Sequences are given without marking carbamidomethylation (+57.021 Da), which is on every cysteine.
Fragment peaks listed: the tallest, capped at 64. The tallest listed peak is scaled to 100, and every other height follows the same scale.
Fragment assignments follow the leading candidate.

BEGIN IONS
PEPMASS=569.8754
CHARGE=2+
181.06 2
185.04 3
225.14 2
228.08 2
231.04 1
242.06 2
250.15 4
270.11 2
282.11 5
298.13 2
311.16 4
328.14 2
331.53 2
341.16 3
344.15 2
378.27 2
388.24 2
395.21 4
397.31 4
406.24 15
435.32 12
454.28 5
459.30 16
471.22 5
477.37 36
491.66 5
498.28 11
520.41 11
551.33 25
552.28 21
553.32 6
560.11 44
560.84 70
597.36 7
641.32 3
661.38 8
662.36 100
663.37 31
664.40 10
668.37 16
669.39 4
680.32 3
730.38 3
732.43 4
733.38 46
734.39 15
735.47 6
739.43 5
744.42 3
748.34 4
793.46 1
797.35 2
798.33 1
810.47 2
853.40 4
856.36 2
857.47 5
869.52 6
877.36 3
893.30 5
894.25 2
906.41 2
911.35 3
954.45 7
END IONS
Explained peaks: 185.04 -> y(1) | 270.11 -> b(3) | 282.11 -> y(2) | 388.24 -> b(4)-18 | 395.21 -> y(3) | 406.24 -> b(4) | 435.32 -> y(8)^2+ | 459.30 -> b(5)-18 | 477.37 -> b(5) | 520.41 -> y(10)^2+ | 560.84 -> parent-18^2+ | 662.36 -> y(6) | 663.37 -> y(6) M+1 | 733.38 -> y(7) | 734.39 -> y(7) M+1 | 744.42 -> b(8) | 857.47 -> b(9) | 869.52 -> y(8) | 954.45 -> b(10)
Top candidate: VGLK(+8.01)APGIIPR(+10.01)
Match probability: 99%
Elemental formula: C40[13C]12H93N9[15N]6O12; Precursor mass error: +0.8 ppm; Source protein: ATP synthase F(1) complex subunit alpha, mitochondrial (ATP5F1A, P25705); Protein positions: 172-182; Taxon: Homo sapiens; Measured neutral mass: 1137.736 Da; Stretches of unproven order: G2-L3, P6-I8

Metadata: The sample analysed here came from Homo sapiens. Experimental condition: strain: 293T; material: cell lysate; extract: streptavidin affinity purification. Cleaved with trypsin. The peptides were measured on LTQ Orbitrap Velos. Low-resolution MS/MS; allow 0.5 m/z on fragment masses.